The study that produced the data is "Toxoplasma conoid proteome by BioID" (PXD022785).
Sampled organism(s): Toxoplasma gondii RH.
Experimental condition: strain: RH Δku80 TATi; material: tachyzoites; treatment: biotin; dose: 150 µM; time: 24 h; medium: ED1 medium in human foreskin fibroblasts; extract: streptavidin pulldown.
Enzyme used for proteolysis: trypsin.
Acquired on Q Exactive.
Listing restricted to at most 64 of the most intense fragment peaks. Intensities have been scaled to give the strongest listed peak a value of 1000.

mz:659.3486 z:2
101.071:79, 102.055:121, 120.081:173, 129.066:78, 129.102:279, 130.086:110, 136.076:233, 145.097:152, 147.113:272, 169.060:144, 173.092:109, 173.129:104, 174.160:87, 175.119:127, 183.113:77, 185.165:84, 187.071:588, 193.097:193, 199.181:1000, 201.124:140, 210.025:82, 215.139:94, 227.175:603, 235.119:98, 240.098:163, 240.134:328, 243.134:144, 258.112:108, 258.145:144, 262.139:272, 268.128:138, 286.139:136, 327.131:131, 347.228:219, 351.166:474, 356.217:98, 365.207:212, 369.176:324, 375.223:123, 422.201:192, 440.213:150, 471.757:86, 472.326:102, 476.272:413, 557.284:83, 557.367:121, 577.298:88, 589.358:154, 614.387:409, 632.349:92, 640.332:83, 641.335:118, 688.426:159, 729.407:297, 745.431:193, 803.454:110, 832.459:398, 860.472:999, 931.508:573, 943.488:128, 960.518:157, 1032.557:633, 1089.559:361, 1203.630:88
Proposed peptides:
- EGVTAGDVITIDK [0.99]
Chemical formula: C56H96N14O22
Precursor mass error: +0.2 ppm
Explained intensity: 47%
Bond coverage: 11 of 12
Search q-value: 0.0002
Taxon: Toxoplasma gondii
Precursor neutral mass: 1316.683 Da
Residues the ladder does not order: E1-G2
Marked peaks:
101.071:79 internal-AG-CO, 102.055:121 a1, 120.081:173 unknown, 129.066:78 internal-AG, 129.102:279 y1-H2O, 130.086:110 y1-NH3, 136.076:233 unknown, 145.097:152 internal-TA-CO, 147.113:272 y1, 169.060:144 b2-H2O, 173.092:109 internal-TA, 173.129:104 internal-VT-CO, 174.160:87 unknown, 175.119:127 unknown, 183.113:77 internal-VT-H2O, 185.165:84 unknown, 187.071:588 b2, 193.097:193 unknown, 199.181:1000 unknown, 201.124:140 internal-VT, 210.025:82 unknown, 215.139:94 internal-IT, 227.175:603 unknown, 235.119:98 unknown, 240.098:163 unknown, 240.134:328 unknown, 243.134:144 unknown, 258.112:108 unknown, 258.145:144 a3, 262.139:272 y2, 268.128:138 b3-H2O, 286.139:136 b3, 327.131:131 unknown, 347.228:219 unknown, 351.166:474 unknown, 356.217:98 unknown, 365.207:212 unknown, 369.176:324 b4-H2O, 375.223:123 y3, 422.201:192 unknown, 440.213:150 b5-H2O, 471.757:86 unknown, 472.326:102 unknown, 476.272:413 y4, 557.284:83 unknown, 557.367:121 unknown, 577.298:88 unknown, 589.358:154 y5, 614.387:409 unknown, 632.349:92 unknown, 640.332:83 unknown, 641.335:118 unknown, 688.426:159 y6, 729.407:297 unknown, 745.431:193 unknown, 803.454:110 y7, 832.459:398 unknown, 860.472:999 y8, 931.508:573 y9, 943.488:128 unknown, 960.518:157 unknown, 1032.557:633 y10, 1089.559:361 unknown, 1203.630:88 unknown
Likely co-fragmented peptide: ILEQSMGPITVK, 2+, precursor 658.37. Ions: 227.18 b2; 347.23 y3; 356.22 b3; 557.37 y5; 614.39 y6; 745.43 y7; 832.46 y8; 960.52 y9; 1089.56 y10